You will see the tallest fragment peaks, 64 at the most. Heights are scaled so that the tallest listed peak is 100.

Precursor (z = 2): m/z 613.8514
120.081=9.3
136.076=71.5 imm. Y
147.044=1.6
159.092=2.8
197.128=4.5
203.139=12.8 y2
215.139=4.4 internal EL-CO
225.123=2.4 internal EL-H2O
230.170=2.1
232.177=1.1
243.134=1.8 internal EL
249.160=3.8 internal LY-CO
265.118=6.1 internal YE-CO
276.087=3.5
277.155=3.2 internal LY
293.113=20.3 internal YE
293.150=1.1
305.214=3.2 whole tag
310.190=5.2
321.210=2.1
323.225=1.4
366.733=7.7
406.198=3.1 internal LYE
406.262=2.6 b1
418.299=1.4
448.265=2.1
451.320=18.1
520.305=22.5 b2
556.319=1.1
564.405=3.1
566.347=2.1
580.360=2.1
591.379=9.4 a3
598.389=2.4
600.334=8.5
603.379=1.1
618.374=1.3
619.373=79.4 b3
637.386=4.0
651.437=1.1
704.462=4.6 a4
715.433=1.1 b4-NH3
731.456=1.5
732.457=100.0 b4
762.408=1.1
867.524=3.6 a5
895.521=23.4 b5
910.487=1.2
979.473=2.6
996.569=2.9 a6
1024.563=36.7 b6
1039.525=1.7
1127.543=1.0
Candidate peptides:
1) [+304.2071]-TNVLYELA (prob. 99%)
Mods: a TMTpro tag on the N-terminus; Formula: C50[13C]7H92N10[15N]2O17; Monoisotopic mass: 1225.6879 Da; Mass error: +0.3 ppm; Share of listed intensity explained: 81%; Bonds covered: 6 of 7; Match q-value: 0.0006; Peptide ends: one end was not made by the enzyme

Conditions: Sample species: Mus musculus. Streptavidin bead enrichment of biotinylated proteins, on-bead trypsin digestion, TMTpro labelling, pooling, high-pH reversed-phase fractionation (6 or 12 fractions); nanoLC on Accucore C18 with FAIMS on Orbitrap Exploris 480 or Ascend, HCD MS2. Experimental condition: extract: streptavidin-enriched biotinylated proteins; fraction: fraction 5. Peptides were generated by digestion with trypsin. Which fragmentation method? HCD.